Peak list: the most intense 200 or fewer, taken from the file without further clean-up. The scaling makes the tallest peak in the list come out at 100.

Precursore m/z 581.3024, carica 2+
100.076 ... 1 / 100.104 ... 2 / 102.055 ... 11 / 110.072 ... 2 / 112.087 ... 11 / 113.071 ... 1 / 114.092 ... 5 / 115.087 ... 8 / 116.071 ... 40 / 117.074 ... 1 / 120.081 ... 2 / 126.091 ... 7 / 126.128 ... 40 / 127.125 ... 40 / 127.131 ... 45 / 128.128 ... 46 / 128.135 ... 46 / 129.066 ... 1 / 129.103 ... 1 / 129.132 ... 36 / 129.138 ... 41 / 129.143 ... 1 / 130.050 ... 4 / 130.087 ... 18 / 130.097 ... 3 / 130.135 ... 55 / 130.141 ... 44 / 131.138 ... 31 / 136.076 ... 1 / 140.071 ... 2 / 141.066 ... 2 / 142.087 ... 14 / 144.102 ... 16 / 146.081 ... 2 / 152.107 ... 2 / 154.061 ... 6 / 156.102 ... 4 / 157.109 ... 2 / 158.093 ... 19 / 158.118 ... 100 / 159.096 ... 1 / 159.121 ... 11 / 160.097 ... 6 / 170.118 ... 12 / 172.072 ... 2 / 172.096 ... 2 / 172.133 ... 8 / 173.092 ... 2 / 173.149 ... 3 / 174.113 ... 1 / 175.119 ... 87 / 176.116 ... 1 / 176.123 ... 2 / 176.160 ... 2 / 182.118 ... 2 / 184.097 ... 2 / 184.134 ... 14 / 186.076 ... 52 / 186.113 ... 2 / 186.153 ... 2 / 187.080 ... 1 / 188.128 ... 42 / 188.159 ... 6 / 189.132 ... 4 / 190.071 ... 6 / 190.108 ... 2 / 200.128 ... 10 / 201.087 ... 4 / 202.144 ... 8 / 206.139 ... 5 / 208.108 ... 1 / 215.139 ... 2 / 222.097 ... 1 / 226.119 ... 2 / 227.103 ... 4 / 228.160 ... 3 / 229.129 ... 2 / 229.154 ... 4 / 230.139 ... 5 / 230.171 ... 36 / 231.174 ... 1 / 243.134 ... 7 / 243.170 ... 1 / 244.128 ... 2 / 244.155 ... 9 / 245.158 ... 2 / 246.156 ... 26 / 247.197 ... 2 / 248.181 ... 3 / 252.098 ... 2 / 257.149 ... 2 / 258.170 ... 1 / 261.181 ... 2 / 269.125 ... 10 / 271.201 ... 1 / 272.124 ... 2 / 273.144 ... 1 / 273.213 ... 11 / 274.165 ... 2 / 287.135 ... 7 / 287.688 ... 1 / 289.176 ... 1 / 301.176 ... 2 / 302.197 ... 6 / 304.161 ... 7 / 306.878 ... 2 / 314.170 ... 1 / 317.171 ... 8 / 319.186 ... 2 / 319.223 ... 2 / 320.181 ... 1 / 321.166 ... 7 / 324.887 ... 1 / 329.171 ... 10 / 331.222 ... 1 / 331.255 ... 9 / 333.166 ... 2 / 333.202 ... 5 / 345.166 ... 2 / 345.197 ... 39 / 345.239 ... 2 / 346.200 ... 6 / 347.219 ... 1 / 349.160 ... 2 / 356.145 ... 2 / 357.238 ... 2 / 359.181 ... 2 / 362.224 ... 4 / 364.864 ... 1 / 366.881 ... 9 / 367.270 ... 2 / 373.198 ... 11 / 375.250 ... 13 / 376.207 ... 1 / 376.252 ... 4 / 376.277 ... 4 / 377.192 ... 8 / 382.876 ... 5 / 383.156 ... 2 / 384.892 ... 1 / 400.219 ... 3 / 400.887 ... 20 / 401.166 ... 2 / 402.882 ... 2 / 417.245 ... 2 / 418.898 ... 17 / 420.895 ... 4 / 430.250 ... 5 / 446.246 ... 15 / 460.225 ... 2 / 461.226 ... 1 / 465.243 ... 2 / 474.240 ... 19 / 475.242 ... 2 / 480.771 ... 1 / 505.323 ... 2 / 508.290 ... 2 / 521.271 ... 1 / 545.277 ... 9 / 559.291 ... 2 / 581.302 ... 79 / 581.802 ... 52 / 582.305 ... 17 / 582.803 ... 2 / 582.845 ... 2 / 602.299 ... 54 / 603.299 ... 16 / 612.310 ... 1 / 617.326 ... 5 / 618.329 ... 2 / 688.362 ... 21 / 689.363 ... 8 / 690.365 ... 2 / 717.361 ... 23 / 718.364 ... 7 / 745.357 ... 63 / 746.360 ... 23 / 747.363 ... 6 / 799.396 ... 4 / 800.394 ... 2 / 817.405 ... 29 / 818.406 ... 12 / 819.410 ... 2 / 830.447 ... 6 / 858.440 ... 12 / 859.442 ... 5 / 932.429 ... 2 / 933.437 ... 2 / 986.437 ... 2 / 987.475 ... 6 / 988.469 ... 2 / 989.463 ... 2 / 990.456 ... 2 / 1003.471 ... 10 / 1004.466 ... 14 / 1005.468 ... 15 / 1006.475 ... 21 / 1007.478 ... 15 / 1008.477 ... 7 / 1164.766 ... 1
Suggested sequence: (tmt)-DEAGE(me)IER
Reliability: fairly confident, 90%
Modified residues: a TMT 6/10/11-plex tag on the N-terminus and methylation on E5
Chemical formula: C45[13C]4H81N12[15N]O19
Calculated monoisotopic mass: 1160.5876 Da
Precursor mass error: +2.3 ppm
Bond coverage: 7 of 7
Species: Mus musculus
Observed mass: 1160.590 Da
Stretches of unproven order: none
Peak annotations:
175.119,y(1)
581.302,p++
745.357,b(5)
130.135,reporter ion
602.299,b(4)
581.802,p++ iso1
128.128,reporter ion
128.135,reporter ion
127.131,reporter ion
130.141,reporter ion
129.138,reporter ion
127.125,reporter ion
126.128,reporter ion
345.197,b(1)
230.171,cleaved tag
129.132,reporter ion
131.138,reporter ion
817.405,y(7)
746.360,b(5) iso1
717.361,a(5)
688.362,y(6)
158.093,y(1)-NH3
474.240,b(2)
582.305,p++ iso2
603.299,b(4) iso1
446.246,a(2)
858.440,b(6)
818.406,y(7) iso1
112.087,immonium R-NH3
102.055,immonium E
545.277,b(3)
689.363,y(6) iso1
718.364,a(5) iso1
287.135,y(2)-NH3
304.161,y(2)
987.475,b(7)
830.447,a(6)
747.363,b(5) iso2
346.200,b(1) iso1
617.326,y(5)
859.442,b(6) iso1
799.396,y(7)-H2O
400.219,y(3)-NH3
272.124,int. AGE(me)
800.394,y(7)-H2O iso1
475.242,b(2) iso1
417.245,y(3)
401.166,int. EAGE(me)
176.123,y(1) iso1
582.803,p++ iso3
157.109,y(1)-H2O
618.329,y(5) iso1
819.410,y(7) iso2
690.365,y(6) iso2
314.170,int. GE(me)I
159.096,y(1)-NH3 iso1
129.143,reporter ion
231.174,cleaved tag iso1

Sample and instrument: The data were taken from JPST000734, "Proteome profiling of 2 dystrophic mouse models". Sample origin: Mus musculus. Protease: trypsin. Recorded with HCD fragmentation (instrument: Q Exactive).